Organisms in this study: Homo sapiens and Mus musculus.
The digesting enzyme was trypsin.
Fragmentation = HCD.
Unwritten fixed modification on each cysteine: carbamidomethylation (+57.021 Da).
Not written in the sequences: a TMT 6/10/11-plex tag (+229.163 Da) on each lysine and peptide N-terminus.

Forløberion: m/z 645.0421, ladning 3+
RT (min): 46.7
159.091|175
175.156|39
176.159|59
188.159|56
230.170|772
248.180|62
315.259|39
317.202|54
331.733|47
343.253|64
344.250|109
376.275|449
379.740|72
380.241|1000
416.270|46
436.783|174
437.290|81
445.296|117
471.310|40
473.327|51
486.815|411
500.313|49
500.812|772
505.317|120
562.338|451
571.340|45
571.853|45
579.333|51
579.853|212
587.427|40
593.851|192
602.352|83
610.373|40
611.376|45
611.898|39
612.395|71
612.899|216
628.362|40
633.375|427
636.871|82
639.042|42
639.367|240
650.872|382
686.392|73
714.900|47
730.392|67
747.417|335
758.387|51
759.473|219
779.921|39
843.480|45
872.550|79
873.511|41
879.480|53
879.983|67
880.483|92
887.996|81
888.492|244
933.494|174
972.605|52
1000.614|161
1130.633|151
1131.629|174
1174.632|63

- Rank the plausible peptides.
  KGDLQWNAGEK, secure

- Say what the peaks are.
  imm W = 159.091, cleaved tag = 230.170, y1 = 376.275, b3(2+) = 380.241, b4(2+) = 436.783, b5(2+) = 500.812, y2 = 505.317, y3 = 562.338, b1 = 587.427, b6(2+) = 593.851, y4 = 633.375, precursor-H2O(3+) = 639.042, precursor-NH3(3+) = 639.367, b7(2+) = 650.872, b8(2+) = 686.392, b9(2+) = 714.900, y5-NH3 = 730.392, y5 = 747.417, b3 = 759.473, b4 = 872.550, y6 = 933.494, b5 = 1000.614, y8 = 1174.632

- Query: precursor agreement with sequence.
  The mass error is +0.4 ppm, as the calculated m/z is 645.0419.

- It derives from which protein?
  Clathrin coat assembly protein AP180 (SNAP91, O60641, Homo sapiens), residues 777 to 787; the same sequence is also encoded elsewhere (other genes: 1).

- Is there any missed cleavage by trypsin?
  1 skipped, after K1.